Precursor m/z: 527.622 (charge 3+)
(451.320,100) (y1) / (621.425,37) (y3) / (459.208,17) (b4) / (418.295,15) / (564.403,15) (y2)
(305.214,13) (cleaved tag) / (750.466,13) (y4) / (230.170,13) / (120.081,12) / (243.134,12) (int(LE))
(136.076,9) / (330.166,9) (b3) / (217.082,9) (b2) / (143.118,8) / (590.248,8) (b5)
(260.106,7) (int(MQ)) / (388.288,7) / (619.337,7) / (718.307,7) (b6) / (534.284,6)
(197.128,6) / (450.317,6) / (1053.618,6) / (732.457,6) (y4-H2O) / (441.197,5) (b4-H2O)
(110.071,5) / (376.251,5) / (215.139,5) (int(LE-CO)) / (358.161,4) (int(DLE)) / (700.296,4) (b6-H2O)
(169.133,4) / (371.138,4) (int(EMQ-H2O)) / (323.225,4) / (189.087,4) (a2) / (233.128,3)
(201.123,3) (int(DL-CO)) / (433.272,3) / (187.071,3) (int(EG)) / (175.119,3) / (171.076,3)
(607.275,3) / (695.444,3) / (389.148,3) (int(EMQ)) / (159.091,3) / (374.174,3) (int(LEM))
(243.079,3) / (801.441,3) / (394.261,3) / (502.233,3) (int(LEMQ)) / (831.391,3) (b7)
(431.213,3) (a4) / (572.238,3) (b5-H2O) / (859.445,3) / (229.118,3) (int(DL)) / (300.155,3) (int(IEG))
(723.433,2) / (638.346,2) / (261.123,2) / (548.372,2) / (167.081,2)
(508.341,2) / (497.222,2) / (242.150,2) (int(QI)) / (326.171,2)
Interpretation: TDLEMQIEGLK(tmtpro) (confidence 99%)
Modifications: a TMTpro tag on K11; Molecular formula: C62[13C]7H118N14[15N]2O23S; Theoretical neutral mass: 1579.8452 Da; Explained intensity: 65%; Measured neutral mass: 1579.844 Da; Residues whose order the peaks leave open: T1-D2

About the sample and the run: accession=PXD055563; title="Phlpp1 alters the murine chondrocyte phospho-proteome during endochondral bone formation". Taxon: Mus musculus. Experimental condition: material: chondrocytes; extract: total protein (unenriched); fraction: 04. Proteins were digested with trypsin. The instrument in this experiment was Orbitrap Fusion Lumos.